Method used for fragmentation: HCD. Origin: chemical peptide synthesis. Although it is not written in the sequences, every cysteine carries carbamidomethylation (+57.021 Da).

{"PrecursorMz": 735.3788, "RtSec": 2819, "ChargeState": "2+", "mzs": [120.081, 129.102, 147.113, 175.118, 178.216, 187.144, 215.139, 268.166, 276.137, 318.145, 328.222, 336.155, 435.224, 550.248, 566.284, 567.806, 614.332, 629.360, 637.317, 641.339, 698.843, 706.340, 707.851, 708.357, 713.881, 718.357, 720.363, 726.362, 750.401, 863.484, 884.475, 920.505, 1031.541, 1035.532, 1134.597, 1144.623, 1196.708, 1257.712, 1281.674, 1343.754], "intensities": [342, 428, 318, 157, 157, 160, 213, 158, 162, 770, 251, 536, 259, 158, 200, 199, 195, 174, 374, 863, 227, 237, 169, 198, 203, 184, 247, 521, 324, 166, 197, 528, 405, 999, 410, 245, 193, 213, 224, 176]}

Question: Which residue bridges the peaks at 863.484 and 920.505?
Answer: Delta = 57.021; match: glycine (G) (residue mass 57.021).

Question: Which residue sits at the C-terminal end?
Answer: K, lysine.

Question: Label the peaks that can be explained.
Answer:
120.08 → Imm-F
129.10 → y1-H2O
147.11 → y1
318.15 → b3-H2O
336.16 → b3
435.22 → b4
550.25 → b5
566.28 → y4
567.81 → y10^2+
637.32 → y5
641.34 → y11^2+
720.36 → b7
750.40 → y6
863.48 → y7
920.51 → y8
1035.53 → y9
1134.60 → y10
1281.67 → y11

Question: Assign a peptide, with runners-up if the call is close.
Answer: STFVDGLLACMKK
Probability correct: 0.99
Other candidates: none